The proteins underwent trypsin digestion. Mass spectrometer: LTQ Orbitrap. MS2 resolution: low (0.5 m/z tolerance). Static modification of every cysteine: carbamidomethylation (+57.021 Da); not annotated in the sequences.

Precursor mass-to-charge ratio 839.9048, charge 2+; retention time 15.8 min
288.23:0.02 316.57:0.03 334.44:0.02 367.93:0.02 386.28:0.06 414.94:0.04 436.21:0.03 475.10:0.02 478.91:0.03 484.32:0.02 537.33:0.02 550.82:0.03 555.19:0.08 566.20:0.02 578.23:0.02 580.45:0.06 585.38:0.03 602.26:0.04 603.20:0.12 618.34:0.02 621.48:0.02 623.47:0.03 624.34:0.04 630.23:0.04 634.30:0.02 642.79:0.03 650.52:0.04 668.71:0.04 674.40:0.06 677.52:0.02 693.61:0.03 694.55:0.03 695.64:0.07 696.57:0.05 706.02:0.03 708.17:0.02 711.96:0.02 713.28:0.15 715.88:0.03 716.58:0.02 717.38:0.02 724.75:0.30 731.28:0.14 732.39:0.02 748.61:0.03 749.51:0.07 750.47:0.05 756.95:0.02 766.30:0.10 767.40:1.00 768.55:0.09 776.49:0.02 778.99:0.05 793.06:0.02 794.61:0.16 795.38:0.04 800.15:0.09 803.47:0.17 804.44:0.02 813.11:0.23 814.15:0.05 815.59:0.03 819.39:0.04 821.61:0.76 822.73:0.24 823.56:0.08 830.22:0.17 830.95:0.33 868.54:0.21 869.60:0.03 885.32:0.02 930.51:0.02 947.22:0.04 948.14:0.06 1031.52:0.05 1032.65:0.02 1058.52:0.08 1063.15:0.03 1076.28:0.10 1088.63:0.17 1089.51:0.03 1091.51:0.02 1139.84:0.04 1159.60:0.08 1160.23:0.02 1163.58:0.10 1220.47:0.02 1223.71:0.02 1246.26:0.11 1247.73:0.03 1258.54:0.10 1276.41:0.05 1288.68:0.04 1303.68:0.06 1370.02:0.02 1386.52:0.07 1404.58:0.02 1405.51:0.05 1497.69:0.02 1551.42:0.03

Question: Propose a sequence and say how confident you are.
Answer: ETTTSAGYHQSIQQK
Estimated confidence: very high

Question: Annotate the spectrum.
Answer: 580.45 y10^2+, 585.38 y5-H2O, 603.20 y5, 630.23 b7-H2O, 674.40 y12^2+, 713.28 y6-H2O, 724.75 y13^2+, 731.28 y6, 732.39 y6 M+1, 766.30 y14-H2O^2+, 830.95 parent-H2O^2+, 868.54 y7, 869.60 y7 M+1, 1031.52 y8, 1032.65 y8 M+1, 1058.52 b10-H2O, 1076.28 b10, 1088.63 y9, 1089.51 y9 M+1, 1159.60 y10, 1163.58 b11, 1258.54 b12-H2O, 1276.41 b12, 1386.52 b13-H2O, 1404.58 b13

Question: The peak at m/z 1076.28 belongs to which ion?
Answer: m/z 1076.28 is due to b10, that is, the first 10 residues (ETTTSAGYHQ), charge 1+.

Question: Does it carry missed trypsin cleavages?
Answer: No site was missed.

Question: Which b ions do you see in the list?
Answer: b10, b11, b12 and b13.

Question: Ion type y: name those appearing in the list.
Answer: y5, y6, y7, y8, y9, y10, y12 and y13.